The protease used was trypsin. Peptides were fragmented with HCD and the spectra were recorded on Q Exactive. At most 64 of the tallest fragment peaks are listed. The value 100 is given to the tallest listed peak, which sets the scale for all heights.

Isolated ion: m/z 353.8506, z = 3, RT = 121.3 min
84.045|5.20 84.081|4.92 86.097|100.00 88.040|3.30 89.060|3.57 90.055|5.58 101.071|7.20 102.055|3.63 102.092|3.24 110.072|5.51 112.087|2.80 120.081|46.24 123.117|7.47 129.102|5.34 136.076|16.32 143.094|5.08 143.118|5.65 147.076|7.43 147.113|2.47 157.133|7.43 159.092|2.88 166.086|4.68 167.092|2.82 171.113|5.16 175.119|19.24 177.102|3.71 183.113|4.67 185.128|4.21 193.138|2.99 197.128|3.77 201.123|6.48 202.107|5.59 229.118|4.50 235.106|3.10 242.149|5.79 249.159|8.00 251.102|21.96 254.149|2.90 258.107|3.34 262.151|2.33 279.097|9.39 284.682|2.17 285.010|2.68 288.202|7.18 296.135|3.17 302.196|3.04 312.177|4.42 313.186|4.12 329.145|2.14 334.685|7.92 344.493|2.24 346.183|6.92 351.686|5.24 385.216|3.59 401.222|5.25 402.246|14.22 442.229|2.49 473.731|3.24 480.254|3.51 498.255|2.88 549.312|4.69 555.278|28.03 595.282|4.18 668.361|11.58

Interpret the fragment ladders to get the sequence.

The neutral mass is 1058.530 Da for the 3+ precursor at m/z 353.8506.

In the y series, reading runs from the C-terminus and begins at water plus a proton (19.018):
y1 175.119: +156.101 = R
y2 312.177: +137.058 = H
y3 498.255: +186.078 = W
y4 555.278: +57.023 = G
y5 668.361: +113.083 = L/I
What is left from the last y ion to MH+: 391.18 = an unresolved gap

Combined: <gap 391.18>LGWHR. These steps give only the mass of each gap. Each L may be isoleucine.

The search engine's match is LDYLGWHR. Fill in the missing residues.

Gap 391.18 -> LDY (391.174)
Its calculated mass is 1058.530 Da, and the precursor gives 1058.530.

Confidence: high
Peak identities:
* 175.119 = y1
* 312.177 = y2
* 498.255 = y3
* 555.278 = y4
* 668.361 = y5
* 334.685 = y5++
* 473.731 = y7++
* 229.118 = b2
* 201.123 = a2
* 143.118 = LG-CO internal
* 171.113 = LG internal
* 251.102 = DY-CO internal
* 279.097 = DY internal
* 86.097 = imm(L/I)
* 88.040 = imm(D)
* 110.072 = imm(H)
* 112.087 = imm(R-NH3)
* 136.076 = imm(Y)
* 159.092 = imm(W)